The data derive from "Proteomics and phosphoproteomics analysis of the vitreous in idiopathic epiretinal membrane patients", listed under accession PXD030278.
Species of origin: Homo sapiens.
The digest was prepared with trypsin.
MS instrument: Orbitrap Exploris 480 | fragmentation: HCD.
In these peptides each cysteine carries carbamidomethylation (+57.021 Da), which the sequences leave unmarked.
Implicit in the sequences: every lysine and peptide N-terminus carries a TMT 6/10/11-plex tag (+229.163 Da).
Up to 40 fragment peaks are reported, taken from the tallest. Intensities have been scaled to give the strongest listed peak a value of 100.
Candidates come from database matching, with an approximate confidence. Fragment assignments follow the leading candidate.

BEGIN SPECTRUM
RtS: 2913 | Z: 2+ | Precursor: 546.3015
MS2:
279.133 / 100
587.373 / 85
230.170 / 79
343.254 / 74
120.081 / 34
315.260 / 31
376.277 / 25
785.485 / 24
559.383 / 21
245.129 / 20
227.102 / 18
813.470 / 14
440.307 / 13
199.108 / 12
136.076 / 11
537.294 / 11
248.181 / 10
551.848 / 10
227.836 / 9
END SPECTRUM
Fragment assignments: y2 (279.133), b1 (343.254), b2 (440.307), b3 (587.373), b5 (813.470), a1 (315.260), a3 (559.383), precursor-H2O^2+ (537.294), int. PE-CO (199.108), int. PE (227.102), int. PF (245.129), Imm-F (120.081), Imm-Y (136.076), tag ion (230.170)
ID: LPFPEPY (prob. 90%)
Mods: only the fixed ones; Elemental formula: C52[13C]4H79N8[15N]O13; Monoisotopic mass: 1090.5902 Da; Precursor error: -1.6 ppm; Explained intensity: 87%; Bonds covered: 4 of 6; Protein: Bone morphogenetic protein 3 (BMP3, P12645); Location: 233-239; Termini: one end was not made by the enzyme; Order not shown by the fragments: P4-E5, P6-Y7